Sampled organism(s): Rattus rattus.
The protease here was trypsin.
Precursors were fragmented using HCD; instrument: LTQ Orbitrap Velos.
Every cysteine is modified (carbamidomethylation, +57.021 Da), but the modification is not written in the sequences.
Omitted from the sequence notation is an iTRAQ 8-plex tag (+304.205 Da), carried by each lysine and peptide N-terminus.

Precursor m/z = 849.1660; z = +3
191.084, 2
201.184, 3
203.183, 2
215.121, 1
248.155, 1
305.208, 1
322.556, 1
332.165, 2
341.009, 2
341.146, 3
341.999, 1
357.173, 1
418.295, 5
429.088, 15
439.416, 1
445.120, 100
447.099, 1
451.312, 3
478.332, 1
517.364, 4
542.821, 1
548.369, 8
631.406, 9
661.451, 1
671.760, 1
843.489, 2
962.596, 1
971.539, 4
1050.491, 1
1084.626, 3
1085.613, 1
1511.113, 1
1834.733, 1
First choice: LVNPDQLLNEIM[Oxidation]AILPK
Assignment confidence: 99%
Modifications: oxidation on M12
Molecular formula: C101[13C]14H197N27[15N]2O32S
Error: -1.9 ppm
Cleavages seen: 9 of 16
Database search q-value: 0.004
Protein: Maternal embryonic leucine zipper kinase (Melk, D4A6T6)
Location: 587-603
Measured neutral mass: 2544.476 Da
Stretches of unproven order: P4-D5, L8-I14
Marked peaks:
* 305.21 = cleaved tag
* 332.17 = internal IM[Oxidation]A
* 341.15 = internal PDQ
* 357.17 = internal DQL
* 418.30 = b1
* 451.31 = y1
* 517.36 = b2
* 548.37 = y2
* 631.41 = b3
* 661.45 = y3
* 843.49 = b5
* 971.54 = b6
* 1084.63 = b7
* 1085.61 = b7 isotope